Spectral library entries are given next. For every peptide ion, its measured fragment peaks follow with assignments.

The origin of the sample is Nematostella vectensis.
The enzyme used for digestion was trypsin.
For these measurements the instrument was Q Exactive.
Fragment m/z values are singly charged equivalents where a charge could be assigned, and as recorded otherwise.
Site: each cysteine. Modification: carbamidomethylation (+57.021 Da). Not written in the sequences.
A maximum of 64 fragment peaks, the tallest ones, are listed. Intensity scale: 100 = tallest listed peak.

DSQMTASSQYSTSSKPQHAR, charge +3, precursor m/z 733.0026
mass=1735.8320, height=100 y16
mass=1634.7854, height=70 y15
mass=1563.7483, height=65 y14
mass=1866.8693, height=61 y17
mass=608.3259, height=52 y5
mass=1098.5646, height=34 y10
mass=1476.7170, height=28 y13
mass=331.1244, height=21 b3
mass=313.1143, height=20 b3-H2O
mass=1976.9186, height=18 y18-H2O
mass=910.4830, height=16 y8
mass=1011.5333, height=13 y9
mass=1717.8134, height=12 y16-H2O
mass=823.4510, height=11 y7
mass=1848.8612, height=11 y17-H2O
mass=1389.6837, height=11 y12
mass=1261.6376, height=10
mass=175.0714, height=9 a2
mass=1261.6243, height=9 y11
mass=325.1147, height=8
mass=203.0666, height=7 b2
mass=736.4183, height=7 y6
mass=185.0554, height=7 b2-H2O
mass=216.0983, height=7 int. SQ
mass=175.1191, height=6 y1
mass=307.1051, height=6
mass=1372.6617, height=6 y12-NH3
mass=462.1651, height=5 b4
mass=202.0826, height=5
mass=1545.7349, height=5 y14-H2O
mass=266.0787, height=5
mass=383.2129, height=5 y3
mass=1617.7682, height=5 y15-NH3
mass=925.9450, height=4
mass=246.1561, height=4 y2
mass=284.0894, height=4
mass=1699.8129, height=4
mass=1995.9266, height=3
mass=344.1270, height=3
mass=164.0472, height=3
mass=1958.9169, height=3
mass=198.0876, height=3 int. SQ-H2O
mass=168.0660, height=3
mass=167.0816, height=3
mass=157.0609, height=3
mass=545.2020, height=3 b5-H2O
mass=303.1302, height=3 a3
mass=233.0956, height=2 int. MT
mass=285.1194, height=2
mass=173.0924, height=2 int. TA
mass=295.1039, height=1
mass=296.0876, height=1
mass=860.9122, height=1
mass=654.3006, height=1
mass=591.2986, height=1 y5-NH3
mass=563.2184, height=1
mass=220.0925, height=1
mass=215.0851, height=1 int. MT-H2O
mass=457.2022, height=1
mass=216.1348, height=1 int. SK
mass=184.1084, height=1
mass=213.0865, height=1
mass=599.2156, height=1
mass=511.2722, height=1 y4
Confidence: almost certain